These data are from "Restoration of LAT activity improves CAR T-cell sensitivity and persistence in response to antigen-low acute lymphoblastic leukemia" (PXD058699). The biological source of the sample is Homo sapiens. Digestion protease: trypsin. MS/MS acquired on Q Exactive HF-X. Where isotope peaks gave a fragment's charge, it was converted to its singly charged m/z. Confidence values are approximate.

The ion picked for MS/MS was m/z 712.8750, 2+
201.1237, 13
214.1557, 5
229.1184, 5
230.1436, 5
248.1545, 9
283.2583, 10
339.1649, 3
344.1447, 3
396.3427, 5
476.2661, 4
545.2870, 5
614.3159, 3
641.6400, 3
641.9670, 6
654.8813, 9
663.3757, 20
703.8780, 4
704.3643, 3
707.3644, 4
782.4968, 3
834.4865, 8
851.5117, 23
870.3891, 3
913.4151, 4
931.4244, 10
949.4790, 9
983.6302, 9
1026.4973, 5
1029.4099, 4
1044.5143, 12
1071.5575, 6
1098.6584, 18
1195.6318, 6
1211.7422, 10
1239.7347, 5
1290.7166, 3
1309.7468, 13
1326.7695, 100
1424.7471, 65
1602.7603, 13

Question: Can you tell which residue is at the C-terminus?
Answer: It is lysine (K).

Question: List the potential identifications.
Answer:
- DLDK(+4)S(ph)QEEIK(+4)K(+4) (near certain)

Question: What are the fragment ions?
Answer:
201.1237,a2+
229.1184,b2+
283.2583,y2+
344.1447,b3+
396.3427,y3+
476.2661,b4+
545.2870,b5-H3PO4+
704.3643,precursor-NH3++
851.5117,y7-H3PO4+
931.4244,b8-H3PO4+
949.4790,y7+
983.6302,y8-H3PO4+
1029.4099,b8+
1044.5143,b9-H3PO4+
1098.6584,y9-H3PO4+
1211.7422,y10-H3PO4+
1424.7471,precursor+

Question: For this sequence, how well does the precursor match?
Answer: The computed m/z is 712.8747; the error is therefore +0.4 ppm.

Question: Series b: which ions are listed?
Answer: b2, b3, b4 and b8.

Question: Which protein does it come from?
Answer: Protein 4.1 (EPB41, P11171), residues 670 to 680.

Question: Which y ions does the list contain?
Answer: y2, y3 and y7.